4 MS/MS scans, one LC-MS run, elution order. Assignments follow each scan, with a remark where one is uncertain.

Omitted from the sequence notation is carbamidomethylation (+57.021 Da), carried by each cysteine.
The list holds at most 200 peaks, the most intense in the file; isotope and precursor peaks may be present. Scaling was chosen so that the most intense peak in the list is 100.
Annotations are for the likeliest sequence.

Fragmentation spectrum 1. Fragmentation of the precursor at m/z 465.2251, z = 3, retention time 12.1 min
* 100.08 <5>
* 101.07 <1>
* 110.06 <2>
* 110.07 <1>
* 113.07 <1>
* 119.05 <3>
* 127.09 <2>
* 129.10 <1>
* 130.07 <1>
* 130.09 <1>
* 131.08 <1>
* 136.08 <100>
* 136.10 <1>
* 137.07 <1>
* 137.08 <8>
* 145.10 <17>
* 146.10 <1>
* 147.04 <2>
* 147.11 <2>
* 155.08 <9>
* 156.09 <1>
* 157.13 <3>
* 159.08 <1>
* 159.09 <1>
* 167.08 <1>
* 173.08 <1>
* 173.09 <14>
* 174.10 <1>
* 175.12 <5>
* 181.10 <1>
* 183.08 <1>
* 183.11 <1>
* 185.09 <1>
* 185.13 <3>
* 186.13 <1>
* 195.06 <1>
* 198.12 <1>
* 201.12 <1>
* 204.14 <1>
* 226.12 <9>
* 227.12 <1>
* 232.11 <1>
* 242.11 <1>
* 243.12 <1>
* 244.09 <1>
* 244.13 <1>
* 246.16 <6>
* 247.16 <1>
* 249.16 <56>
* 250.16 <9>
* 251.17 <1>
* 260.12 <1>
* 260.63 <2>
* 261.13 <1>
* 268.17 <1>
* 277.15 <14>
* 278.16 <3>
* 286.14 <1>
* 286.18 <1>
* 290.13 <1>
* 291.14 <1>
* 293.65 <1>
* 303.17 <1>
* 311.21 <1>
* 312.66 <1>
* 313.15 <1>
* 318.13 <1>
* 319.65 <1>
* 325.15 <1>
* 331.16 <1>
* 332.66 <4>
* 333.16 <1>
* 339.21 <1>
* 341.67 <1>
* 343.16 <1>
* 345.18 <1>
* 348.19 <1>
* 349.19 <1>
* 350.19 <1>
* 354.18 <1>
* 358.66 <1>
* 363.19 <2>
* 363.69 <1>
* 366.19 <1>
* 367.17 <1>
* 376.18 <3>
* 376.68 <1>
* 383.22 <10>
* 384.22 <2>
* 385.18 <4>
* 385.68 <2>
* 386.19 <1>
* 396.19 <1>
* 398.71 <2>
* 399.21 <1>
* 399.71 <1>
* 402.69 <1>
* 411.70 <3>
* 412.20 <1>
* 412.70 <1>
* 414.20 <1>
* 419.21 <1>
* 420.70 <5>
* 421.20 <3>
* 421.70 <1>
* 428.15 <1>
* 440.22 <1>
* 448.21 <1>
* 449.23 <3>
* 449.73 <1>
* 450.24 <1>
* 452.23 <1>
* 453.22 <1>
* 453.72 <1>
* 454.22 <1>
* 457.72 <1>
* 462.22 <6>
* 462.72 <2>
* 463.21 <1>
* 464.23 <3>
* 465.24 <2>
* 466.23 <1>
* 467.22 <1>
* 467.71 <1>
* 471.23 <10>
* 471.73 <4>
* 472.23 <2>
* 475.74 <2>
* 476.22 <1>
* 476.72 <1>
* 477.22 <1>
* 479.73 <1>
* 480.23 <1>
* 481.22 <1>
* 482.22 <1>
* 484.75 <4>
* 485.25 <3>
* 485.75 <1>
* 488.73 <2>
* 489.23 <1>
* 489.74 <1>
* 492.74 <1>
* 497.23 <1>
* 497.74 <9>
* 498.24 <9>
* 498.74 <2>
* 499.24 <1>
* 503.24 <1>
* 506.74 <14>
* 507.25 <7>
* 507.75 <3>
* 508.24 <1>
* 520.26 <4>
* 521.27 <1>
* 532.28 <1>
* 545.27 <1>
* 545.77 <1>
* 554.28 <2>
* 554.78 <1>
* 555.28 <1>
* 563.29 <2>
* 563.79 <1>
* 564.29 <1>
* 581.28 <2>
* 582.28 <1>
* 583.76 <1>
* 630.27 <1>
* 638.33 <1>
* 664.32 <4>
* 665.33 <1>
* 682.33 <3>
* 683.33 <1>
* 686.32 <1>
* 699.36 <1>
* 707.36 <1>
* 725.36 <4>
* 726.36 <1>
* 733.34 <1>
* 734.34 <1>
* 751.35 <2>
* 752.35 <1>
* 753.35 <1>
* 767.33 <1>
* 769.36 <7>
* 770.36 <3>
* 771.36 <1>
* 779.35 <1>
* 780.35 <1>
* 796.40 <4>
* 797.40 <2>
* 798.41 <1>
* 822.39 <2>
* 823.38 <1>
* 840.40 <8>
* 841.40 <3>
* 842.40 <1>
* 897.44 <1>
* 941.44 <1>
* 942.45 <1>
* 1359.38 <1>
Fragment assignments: no ion series assigned
Likeliest peptide: unknown

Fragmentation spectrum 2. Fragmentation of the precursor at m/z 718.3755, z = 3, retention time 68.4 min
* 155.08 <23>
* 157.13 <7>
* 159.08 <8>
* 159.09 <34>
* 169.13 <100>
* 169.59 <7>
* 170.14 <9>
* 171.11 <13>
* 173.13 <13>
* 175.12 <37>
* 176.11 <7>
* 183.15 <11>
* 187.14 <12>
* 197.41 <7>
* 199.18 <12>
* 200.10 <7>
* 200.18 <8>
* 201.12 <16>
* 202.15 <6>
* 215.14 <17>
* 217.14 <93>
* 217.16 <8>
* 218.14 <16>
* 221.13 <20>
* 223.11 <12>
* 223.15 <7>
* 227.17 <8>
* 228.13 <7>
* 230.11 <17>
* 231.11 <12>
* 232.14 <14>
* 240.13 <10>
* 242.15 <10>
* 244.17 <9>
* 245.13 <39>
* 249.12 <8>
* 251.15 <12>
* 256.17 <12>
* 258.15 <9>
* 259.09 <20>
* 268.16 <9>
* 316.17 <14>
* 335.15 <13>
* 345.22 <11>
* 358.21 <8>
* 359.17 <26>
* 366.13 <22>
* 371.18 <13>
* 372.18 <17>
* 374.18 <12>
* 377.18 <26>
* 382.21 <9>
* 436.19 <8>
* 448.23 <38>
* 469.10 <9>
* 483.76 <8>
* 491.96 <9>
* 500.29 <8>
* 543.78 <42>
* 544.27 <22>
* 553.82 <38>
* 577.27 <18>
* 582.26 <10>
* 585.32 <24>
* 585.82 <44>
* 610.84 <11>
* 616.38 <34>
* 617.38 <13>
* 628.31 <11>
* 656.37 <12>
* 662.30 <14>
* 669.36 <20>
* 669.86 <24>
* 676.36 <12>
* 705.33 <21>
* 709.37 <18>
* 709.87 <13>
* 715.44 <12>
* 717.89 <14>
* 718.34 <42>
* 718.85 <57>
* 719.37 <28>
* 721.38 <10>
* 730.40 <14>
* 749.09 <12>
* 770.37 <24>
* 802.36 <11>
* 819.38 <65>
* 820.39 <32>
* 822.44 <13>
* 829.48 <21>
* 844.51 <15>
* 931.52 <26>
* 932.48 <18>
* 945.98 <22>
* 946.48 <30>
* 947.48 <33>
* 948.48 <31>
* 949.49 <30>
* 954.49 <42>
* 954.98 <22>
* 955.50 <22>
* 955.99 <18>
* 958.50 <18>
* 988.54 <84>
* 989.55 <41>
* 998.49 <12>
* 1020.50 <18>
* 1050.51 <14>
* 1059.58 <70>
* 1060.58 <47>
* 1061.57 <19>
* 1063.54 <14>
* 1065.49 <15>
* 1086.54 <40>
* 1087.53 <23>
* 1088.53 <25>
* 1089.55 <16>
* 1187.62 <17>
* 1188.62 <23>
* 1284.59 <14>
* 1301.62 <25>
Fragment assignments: 175.12: y1+ +R, 335.15: y2+ +C, 448.23: y3+ +L, 577.27: y4+ +E, 705.33: y5+ +Q, 819.38: y6+ +N, 932.48: y7+ +I, 1086.54: y9+ +PG, 543.78: y9++, 1301.62: y11+ +NT, 770.37: y13++ +HT, 954.49: y17++, 245.13: b2+ +LM, 316.17: b3+ +A, 500.29: b5+ +AL, 802.36: y6-NH3+, 1284.59: y11-NH3+, 945.98: y17-NH3++, 217.14: a2+, 256.17: internal-AAL, 268.16: internal-PGI, 218.14: a2+ M+1, 820.39: y6+ M+1, 946.48: y17-NH3++ M+1, 954.98: y17++ M+1, 1087.53: y9+ M+1, 1088.53: y9+ M+2
Likeliest peptide: LMAALLHTNTPGINQELCR isolated at M+1
Conf.: confident
Share of listed intensity explained: 29%

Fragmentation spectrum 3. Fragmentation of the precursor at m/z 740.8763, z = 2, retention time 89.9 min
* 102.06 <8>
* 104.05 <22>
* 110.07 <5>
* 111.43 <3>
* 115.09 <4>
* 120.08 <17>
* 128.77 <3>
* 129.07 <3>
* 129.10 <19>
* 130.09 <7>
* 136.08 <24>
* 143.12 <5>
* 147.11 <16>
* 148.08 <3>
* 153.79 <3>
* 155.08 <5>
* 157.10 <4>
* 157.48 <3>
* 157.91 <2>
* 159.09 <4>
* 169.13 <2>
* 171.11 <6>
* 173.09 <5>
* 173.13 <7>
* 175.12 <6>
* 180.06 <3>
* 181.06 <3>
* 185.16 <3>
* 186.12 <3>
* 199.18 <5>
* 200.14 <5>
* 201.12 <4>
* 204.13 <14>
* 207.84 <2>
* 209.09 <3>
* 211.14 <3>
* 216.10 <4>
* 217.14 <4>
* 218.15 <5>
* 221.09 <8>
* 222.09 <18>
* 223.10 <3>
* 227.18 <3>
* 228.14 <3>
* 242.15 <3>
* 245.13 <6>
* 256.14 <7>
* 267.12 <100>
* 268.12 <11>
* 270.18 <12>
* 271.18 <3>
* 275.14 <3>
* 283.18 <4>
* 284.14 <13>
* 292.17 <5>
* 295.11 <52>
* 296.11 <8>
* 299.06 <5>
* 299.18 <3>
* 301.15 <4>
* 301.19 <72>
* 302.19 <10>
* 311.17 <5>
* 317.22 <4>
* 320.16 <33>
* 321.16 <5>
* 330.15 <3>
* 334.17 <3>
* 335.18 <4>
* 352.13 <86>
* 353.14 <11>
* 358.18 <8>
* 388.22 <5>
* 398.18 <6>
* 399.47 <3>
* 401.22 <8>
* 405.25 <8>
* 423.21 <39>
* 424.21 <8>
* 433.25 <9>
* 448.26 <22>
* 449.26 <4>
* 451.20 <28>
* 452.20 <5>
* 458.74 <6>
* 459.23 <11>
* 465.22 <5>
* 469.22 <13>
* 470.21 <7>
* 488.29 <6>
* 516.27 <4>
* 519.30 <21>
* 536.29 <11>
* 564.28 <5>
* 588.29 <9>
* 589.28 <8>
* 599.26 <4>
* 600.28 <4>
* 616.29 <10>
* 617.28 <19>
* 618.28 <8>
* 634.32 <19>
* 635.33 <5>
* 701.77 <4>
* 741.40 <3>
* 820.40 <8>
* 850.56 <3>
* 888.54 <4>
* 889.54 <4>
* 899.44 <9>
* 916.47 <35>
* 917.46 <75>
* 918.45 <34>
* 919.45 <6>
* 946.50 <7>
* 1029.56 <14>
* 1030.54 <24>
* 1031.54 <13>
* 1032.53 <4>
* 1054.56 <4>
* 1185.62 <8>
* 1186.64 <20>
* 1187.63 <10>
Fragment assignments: 147.11: y1+ +K, 204.13: y2+ +G, 301.19: y3+ +P, 448.26: y4+ +F, 519.30: y5+ +A, 634.32: y6+ +N[Deamidated], 820.40: y7+ +W, 917.46: y8+ +P, 459.23: y8++, 1030.54: y9+ +L, 1186.64: y11+ +GV, 295.11: b2+ +MY, 352.13: b3+ +G, 451.20: b4+ +V, 564.28: b5+ +L, 129.10: y1-H2O+, 130.09: y1-NH3+, 186.12: y2-H2O+, 283.18: y3-H2O+, 267.12: a2+, 423.21: a4+, 536.29: a5+, 155.08: internal-PG, 157.10: internal-GV, 211.14: internal-LP, 221.09: internal-YG, 245.13: internal-FP, 256.14: internal-PW-CO, 270.18: internal-GVL, 284.14: internal-PW, 320.16: internal-YGV, 433.25: internal-YGVL, 617.28: internal-PWN[Deamidated]AF, 104.05: Imm-M, 120.08: Imm-F, 136.08: Imm-Y, 159.09: Imm-W, 268.12: a2+ M+1, 271.18: internal-GVL M+1, 296.11: b2+ M+1, 302.19: y3+ M+1, 321.16: internal-YGV M+1, 353.14: b3+ M+1, 424.21: a4+ M+1, 449.26: y4+ M+1, 452.20: b4+ M+1, 618.28: internal-PWN[Deamidated]AF M+1, 635.33: y6+ M+1, 918.45: y8+ M+1, 1031.54: y9+ M+1, 1032.53: y9+ M+2, 1187.63: y11+ M+1
Likeliest peptide: MYGVLPWN[Deamidated]AFPGK
Conf.: confident
Share of listed intensity explained: 71%

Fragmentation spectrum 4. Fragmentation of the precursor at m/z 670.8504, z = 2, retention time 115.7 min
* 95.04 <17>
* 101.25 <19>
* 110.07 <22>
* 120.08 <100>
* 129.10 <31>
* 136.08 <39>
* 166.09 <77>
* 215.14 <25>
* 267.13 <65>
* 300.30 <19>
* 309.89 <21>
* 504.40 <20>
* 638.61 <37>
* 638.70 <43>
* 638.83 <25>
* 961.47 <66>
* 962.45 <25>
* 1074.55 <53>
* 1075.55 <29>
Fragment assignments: 961.47: y7+, 1074.55: y8+ +L, 110.07: Imm-H, 136.08: Imm-Y, 1075.55: y8+ M+1
Likeliest peptide: KHLEHNYRSR isolated at M+1
Conf.: possible

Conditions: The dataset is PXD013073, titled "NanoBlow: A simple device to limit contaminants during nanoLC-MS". The origin of the sample is Mus musculus. Recorded for this sample: material: brain tryptic digest; dose: 100 ng peptide injected. The peptides come from proteins digested with trypsin. Spectra were recorded on Q Exactive using HCD fragmentation.